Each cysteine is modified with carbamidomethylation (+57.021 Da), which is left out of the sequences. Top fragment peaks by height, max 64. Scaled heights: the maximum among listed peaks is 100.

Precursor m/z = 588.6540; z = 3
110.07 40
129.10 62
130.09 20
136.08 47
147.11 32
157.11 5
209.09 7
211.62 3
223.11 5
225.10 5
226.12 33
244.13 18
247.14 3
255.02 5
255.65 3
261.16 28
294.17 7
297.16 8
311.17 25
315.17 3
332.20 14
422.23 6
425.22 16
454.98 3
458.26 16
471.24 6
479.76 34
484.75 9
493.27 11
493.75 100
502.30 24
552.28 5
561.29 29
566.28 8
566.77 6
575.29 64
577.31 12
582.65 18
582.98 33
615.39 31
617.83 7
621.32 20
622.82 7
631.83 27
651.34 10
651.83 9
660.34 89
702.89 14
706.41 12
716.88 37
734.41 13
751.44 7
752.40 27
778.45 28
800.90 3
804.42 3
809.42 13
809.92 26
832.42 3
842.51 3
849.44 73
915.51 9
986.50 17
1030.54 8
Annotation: 110.07 is immonium H, 129.10 is y1-18, 130.09 is y1-17, 136.08 is immonium Y, 147.11 is y1, 211.62 is b3(2+), 244.13 is y2-17, 247.14 is b4(2+), 261.16 is y2, 294.17 is b2, 311.17 is b5(2+), 315.17 is y3-17, 332.20 is y3, 422.23 is b3, 425.22 is b7(2+), 458.26 is y8(2+), 484.75 is b8-18(2+), 493.27 is b4, 493.75 is b8(2+), 502.30 is y5, 566.28 is b9-18(2+), 566.77 is b9-17(2+), 575.29 is b9(2+), 582.65 is precursor-18(3+), 582.98 is precursor-17(3+), 615.39 is y6, 621.32 is b5, 622.82 is b10-18(2+), 631.83 is b10(2+), 651.83 is b11-17(2+), 660.34 is b11(2+), 706.41 is a6, 716.88 is b12(2+), 734.41 is b6, 752.40 is b13(2+), 778.45 is y7, 800.90 is b14-17(2+), 809.42 is b14(2+), 832.42 is b7-17, 849.44 is b7, 915.51 is y8, 986.50 is b8, 1030.54 is y9
Hits:
1) RHQAQIDHYLGLANK - 99%
Monoisotopic mass: 1762.9227 Da
Mass error: +9.9 ppm
Intensity explained: 82%
Taxon: Homo sapiens
Residues the ladder does not order: R1-H2

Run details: Sample source (organism): Homo sapiens. MS/MS fragmentation: HCD.